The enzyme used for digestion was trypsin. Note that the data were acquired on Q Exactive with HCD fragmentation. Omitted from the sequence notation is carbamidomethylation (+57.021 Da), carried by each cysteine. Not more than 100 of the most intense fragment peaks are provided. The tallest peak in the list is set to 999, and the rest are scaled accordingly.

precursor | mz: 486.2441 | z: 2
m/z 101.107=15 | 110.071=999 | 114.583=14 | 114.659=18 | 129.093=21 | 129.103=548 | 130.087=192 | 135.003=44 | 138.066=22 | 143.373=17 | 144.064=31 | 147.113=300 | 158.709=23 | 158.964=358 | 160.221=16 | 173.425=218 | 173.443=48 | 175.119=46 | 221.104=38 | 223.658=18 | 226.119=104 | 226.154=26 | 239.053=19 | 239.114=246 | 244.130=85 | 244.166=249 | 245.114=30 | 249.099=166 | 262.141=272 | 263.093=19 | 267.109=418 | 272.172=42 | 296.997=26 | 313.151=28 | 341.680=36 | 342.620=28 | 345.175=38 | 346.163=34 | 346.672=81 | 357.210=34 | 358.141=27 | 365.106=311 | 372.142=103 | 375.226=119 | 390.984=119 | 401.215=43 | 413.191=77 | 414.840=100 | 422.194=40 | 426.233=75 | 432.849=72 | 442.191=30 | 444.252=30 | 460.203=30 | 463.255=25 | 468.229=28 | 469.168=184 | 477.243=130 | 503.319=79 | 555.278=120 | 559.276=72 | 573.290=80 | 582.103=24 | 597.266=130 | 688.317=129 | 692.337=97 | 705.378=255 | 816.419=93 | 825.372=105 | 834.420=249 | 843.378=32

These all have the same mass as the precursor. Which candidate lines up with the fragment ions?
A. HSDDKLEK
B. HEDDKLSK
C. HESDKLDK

The answer is C.

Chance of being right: 99%
Marked peaks: 110.07 [imm. H] | 129.10 [y1-H2O] | 267.11 [b2] | 147.11 [y1] | 262.14 [y2] | 705.38 [y6] | 834.42 [y7] | 239.11 [a2] | 130.09 [y1-NH3] | 469.17 [b4] | 249.10 [b2-H2O] | 477.24 [parent-H2O++] | 597.27 [b5] | 375.23 [y3] | 825.37 [b7] | 692.34 [b6-H2O] | 816.42 [y7-H2O] | 244.13 [y2-H2O] | 346.67 [b6-H2O++] | 503.32 [y4] | 413.19 [b7++] | 357.21 [y3-H2O] | 460.20 [ESDK internal] | 245.11 [y2-NH3] | 101.11 [imm. K]